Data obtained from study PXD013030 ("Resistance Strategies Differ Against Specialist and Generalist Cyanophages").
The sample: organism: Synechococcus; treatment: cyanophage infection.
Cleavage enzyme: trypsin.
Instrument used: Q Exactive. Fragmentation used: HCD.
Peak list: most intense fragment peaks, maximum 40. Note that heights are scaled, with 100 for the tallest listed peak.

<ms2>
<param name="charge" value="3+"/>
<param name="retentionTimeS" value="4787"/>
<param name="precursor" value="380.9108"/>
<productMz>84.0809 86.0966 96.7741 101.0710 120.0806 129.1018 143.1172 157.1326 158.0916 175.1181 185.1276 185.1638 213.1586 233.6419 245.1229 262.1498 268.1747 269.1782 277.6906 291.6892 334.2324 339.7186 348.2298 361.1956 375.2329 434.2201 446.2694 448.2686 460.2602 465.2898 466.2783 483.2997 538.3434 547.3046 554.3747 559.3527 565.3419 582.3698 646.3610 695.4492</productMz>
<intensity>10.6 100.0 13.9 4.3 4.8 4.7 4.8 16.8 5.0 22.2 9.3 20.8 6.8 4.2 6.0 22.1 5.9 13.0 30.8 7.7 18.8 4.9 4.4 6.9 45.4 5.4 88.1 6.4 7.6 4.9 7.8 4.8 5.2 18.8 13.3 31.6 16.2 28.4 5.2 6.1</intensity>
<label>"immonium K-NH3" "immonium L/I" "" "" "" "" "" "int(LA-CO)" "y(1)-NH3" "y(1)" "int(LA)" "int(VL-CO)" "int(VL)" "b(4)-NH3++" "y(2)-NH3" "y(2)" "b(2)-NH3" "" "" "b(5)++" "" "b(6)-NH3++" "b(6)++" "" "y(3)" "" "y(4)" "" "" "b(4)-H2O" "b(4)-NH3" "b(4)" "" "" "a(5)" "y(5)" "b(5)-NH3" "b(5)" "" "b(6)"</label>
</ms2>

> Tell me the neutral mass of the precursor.
By the relation M = (m/z − 1.00728) × 3, M is 1139.711 Da.

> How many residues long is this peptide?
The peptide is 10 residues long.

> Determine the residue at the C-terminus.
Arginine, symbol R.

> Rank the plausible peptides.
- KRPTVLALSR 99%